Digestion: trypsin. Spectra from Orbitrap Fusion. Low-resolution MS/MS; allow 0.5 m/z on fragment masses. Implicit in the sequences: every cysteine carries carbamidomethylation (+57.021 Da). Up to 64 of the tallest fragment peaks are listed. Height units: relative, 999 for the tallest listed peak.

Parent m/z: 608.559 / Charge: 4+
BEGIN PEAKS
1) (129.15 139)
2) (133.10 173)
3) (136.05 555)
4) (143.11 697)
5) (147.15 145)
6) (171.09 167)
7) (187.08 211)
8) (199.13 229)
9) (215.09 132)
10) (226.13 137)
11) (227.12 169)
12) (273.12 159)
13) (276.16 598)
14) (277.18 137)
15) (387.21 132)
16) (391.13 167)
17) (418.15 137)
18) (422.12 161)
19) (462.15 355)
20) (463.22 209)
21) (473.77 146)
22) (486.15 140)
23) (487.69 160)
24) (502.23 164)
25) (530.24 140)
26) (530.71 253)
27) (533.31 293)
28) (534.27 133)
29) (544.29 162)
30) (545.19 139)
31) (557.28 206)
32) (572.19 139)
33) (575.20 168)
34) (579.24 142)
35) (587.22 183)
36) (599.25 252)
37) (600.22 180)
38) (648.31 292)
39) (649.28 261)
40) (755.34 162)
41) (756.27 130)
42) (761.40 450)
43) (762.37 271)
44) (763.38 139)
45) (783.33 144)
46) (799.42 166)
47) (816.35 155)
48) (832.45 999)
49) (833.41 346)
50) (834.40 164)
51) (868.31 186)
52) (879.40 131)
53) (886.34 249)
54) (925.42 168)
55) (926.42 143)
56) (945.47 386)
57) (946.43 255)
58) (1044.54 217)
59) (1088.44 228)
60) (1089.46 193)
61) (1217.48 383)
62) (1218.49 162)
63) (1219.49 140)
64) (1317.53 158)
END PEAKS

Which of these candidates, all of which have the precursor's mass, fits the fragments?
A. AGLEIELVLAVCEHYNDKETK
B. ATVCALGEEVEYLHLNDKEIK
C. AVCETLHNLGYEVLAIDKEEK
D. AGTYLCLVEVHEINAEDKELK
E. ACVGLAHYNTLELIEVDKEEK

C.

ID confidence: high
Fragment annotation: y1-H2O 129.15, immonium Y 136.05, a2 143.11, y1 147.15, b2 171.09, y2 276.16, y3-H2O 387.21, y4 533.31, y4 M+1 534.27, y5 648.31, y6 761.40, y6 M+1 762.37, a7 783.33, y7 832.45, y7 M+1 833.41, y15++ 879.40, b8 925.42, y8 945.47, y8 M+1 946.43, y9 1044.54